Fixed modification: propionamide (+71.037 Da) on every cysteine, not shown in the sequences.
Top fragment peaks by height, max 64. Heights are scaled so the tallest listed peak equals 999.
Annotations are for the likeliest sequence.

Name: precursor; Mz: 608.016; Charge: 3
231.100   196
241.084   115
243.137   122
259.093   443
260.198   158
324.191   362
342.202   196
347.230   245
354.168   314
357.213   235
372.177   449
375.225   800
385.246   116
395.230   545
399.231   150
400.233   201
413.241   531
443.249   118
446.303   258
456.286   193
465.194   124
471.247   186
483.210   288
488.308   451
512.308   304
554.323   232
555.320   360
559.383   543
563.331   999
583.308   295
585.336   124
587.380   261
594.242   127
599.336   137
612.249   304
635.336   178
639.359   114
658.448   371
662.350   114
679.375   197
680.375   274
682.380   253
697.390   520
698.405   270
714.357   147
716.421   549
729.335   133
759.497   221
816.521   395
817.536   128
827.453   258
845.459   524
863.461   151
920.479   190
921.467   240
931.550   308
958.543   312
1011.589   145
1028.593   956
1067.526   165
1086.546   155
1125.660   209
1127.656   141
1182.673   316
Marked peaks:
  260.198 y2
  324.191 b3-H2O
  342.202 b3
  347.230 y3
  385.246 a4
  395.230 b4-H2O
  413.241 b4
  446.303 y4
  512.308 b5
  554.323 y11-H2O^2
  559.383 y5
  563.331 y11^2
  583.308 internal PDGTVL
  658.448 y6
  679.375 b7-H2O
  697.390 b7
  759.497 y7
  816.521 y8
  931.550 y9
  1011.589 y10-NH3
  1028.593 y10
  1125.660 y11
  1182.673 y12
Top candidate: EVIAVQGPPDGTVLVSIK
Est. probability: 0.99
Explained intensity: 46% | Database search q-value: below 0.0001 | Protein: Synaptojanin-1 (SYNJ1, O43426) | Position in protein: 884-901 | Measured neutral mass: 1821.026 Da | Order taken from the database: E1-I3, I17-K18
Probably co-isolated: EELEEVIKDI [z=2] - b2 259.093, b3 372.177, y3 375.225, y4 488.308, y5 587.380, y6 716.421, b6 729.335, y7 845.459, y8 958.543

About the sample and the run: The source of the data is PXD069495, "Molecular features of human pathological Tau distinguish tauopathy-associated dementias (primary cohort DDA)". Sample origin: Homo sapiens. Sample details: material: cerebral cortex; clinical group: Alzheimer disease; extract: sarkosyl-insoluble fraction. Digestion enzyme: trypsin. Run on timsTOF Pro.